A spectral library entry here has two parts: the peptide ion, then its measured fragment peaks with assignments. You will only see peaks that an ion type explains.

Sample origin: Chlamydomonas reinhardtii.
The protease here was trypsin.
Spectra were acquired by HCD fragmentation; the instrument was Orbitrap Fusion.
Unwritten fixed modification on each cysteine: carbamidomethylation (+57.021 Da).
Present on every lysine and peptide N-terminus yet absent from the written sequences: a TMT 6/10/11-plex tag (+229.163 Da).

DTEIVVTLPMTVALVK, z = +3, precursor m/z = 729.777
mass_to_charge:173.13, rel:3, ion:internal VT-CO
mass_to_charge:183.11, rel:10, ion:internal VT-H2O
mass_to_charge:201.11, rel:9, ion:internal PM-CO
mass_to_charge:201.12, rel:4, ion:internal VT
mass_to_charge:229.10, rel:13, ion:internal PM
mass_to_charge:230.17, rel:7, ion:cleaved tag
mass_to_charge:272.16, rel:2, ion:internal TVA
mass_to_charge:312.14, rel:47, ion:internal PMT-H2O
mass_to_charge:330.15, rel:20, ion:internal PMT
mass_to_charge:376.28, rel:71, ion:y(1)
mass_to_charge:429.22, rel:7, ion:internal PMTV
mass_to_charge:475.34, rel:84, ion:y(2)
mass_to_charge:500.25, rel:11, ion:internal PMTVA
mass_to_charge:535.34, rel:3, ion:y(8)-H2O(2+)
mass_to_charge:544.35, rel:4, ion:y(8)(2+)
mass_to_charge:575.29, rel:20, ion:b(3)
mass_to_charge:588.43, rel:65, ion:y(3)
mass_to_charge:613.34, rel:6, ion:internal PMTVAL
mass_to_charge:659.47, rel:100, ion:y(4)
mass_to_charge:688.37, rel:79, ion:b(4)
mass_to_charge:758.54, rel:26, ion:y(5)
mass_to_charge:787.44, rel:91, ion:b(5)
mass_to_charge:859.58, rel:25, ion:y(6)
mass_to_charge:886.51, rel:47, ion:b(6)
mass_to_charge:969.55, rel:85, ion:b(7)-H2O
mass_to_charge:987.56, rel:51, ion:b(7)
mass_to_charge:990.62, rel:10, ion:y(7)
mass_to_charge:1069.66, rel:5, ion:y(8)-H2O
mass_to_charge:1082.63, rel:58, ion:b(8)-H2O
mass_to_charge:1087.68, rel:75, ion:y(8)
mass_to_charge:1100.64, rel:43, ion:b(8)
Assignment confidence: 99%